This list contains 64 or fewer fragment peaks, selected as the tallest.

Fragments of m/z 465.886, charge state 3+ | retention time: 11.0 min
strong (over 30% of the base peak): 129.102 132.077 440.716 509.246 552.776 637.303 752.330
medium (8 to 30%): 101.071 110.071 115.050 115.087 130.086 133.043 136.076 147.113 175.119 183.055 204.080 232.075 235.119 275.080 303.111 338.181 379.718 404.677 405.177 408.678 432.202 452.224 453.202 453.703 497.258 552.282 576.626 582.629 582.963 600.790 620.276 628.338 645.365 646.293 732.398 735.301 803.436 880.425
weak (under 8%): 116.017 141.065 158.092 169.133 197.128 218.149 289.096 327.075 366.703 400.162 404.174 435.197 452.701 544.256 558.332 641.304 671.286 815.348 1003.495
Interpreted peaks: y(6) = 752.330, y(4) = 509.246, y(9)-NH3^2+ = 552.776, y(5) = 637.303, y(7)^2+ = 440.716, y(1) = 175.119, y(8)^2+ = 497.258, y(9)-H2O^2+ = 552.282, y(7) = 880.425, y(5)-NH3 = 620.276, y(2) = 338.181, imm. C(cam) = 133.043, imm. Y = 136.076, y(3) = 452.224, imm. Q = 101.071, b(2) = 275.080, y(7)-NH3^2+ = 432.202, y(6)-NH3 = 735.301, y(10)^2+ = 641.304, y(3)-NH3 = 435.197, int(C[Carbamidomethyl]Q) = 289.096, y(1)-NH3 = 158.092
Peptide: NC[Carbamidomethyl]QLKDQGNYR, probability 99%
Modified residues: carbamidomethylation on C2; Formula: C56H90N20O20S; Theoretical neutral mass: 1394.6361 Da; Share of listed intensity explained: 44%; Bond coverage: 10 of 10; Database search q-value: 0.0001; Protein match: Titin (TTN, Q8WZ42); Organism: Homo sapiens; Neutral mass: 1394.636 Da; Stretches of unproven order: none

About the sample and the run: organism=Homo sapiens. Sample details: material: right atrium biopsy; clinical group: mitral valve regurgitation; fraction: 3. The digest was prepared with trypsin. Mass spectrometer Q Exactive, fragmentation HCD.